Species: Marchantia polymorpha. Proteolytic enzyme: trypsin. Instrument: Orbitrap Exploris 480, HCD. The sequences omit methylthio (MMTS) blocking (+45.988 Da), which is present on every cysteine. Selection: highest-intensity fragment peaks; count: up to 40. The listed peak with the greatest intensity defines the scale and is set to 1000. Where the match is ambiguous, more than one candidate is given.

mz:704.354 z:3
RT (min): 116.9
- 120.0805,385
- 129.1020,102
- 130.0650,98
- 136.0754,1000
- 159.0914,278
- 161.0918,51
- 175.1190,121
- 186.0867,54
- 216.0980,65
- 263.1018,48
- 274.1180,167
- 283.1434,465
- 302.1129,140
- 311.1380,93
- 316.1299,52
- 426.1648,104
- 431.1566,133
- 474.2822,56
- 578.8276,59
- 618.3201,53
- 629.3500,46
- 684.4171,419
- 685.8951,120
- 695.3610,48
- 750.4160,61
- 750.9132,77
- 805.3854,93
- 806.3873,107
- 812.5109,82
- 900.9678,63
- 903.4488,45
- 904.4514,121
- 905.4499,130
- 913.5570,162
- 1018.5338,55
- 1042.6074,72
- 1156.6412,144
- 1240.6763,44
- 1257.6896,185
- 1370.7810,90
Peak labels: y1 +R = 175.1190, y3 +WL = 474.2822, y5 +PI = 684.4171, y6 +K = 812.5109, y7 +T = 913.5570, y8 +E = 1042.6074, y9 +N = 1156.6412, y9²⁺ = 578.8276, y10 +T = 1257.6896, y10²⁺ = 629.3500, y11 +L = 1370.7810, y11²⁺ = 685.8951, y12²⁺ +E = 750.4160, y14²⁺ +DW = 900.9678, b2 +YF = 311.1380, b3 +D = 426.1648, y10-NH3 = 1240.6763, a2 = 283.1434, internal TN = 216.0980, internal FD = 263.1018, internal DW-CO = 274.1180, internal DW = 302.1129, internal WE = 316.1299, internal DWE = 431.1566, immonium F = 120.0805, immonium Y = 136.0754, immonium W = 159.0914, y12²⁺ 13C = 750.9132
Suggested sequence: YFDWELTNETKPIWLR
Chance of being right: 0.99
Mods: none
Molecular formula: C101H143N23O27
Share of listed intensity explained: 83%
Bonds covered: 12 of 15
Order not fixed by the main ion series: Y1-F2, P12-I13, W14-L15